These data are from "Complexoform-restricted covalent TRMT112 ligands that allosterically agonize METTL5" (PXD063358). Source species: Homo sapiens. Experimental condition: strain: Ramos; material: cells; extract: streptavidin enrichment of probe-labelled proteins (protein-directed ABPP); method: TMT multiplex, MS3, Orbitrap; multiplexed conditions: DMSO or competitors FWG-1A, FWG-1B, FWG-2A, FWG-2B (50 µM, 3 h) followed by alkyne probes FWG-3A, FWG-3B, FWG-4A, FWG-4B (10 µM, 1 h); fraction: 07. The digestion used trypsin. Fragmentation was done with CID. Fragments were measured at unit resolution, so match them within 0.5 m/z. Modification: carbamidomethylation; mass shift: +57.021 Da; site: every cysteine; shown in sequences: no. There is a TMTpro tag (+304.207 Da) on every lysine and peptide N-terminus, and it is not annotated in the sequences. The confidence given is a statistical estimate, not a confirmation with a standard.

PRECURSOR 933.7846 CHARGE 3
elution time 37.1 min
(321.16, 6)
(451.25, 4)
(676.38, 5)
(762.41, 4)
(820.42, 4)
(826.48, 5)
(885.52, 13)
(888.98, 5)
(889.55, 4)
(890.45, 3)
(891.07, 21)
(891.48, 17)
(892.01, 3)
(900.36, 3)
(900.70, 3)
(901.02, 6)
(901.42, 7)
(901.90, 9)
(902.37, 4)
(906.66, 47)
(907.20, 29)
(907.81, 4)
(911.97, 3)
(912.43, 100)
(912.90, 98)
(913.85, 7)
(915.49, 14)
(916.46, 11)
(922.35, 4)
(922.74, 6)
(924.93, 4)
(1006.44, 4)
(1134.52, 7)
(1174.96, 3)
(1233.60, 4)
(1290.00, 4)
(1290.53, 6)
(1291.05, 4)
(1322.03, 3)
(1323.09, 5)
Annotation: y1 at 451.25, b3 at 676.38, b5 at 820.42, y4 at 826.48, b6 at 1006.44, b7 at 1134.52, b17^2+ at 1174.96, b8 at 1233.60
Top candidate: LEESGWQVNNNM(ox)NHNM(ox)NK (high)
Mods: oxidation on M12 and oxidation on M16; Theoretical neutral mass: 2798.3361 Da; Mass error: -1.5 ppm; Share of listed intensity explained: 7%; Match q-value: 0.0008; Protein match: Disks large-associated protein 5 (DLGAP5, Q15398); Location: 530-547; Organism: Homo sapiens; Precursor neutral mass: 2798.332 Da; Order not fixed by the main ion series: L1-E3, S4-G5, N9-H14, N15-N17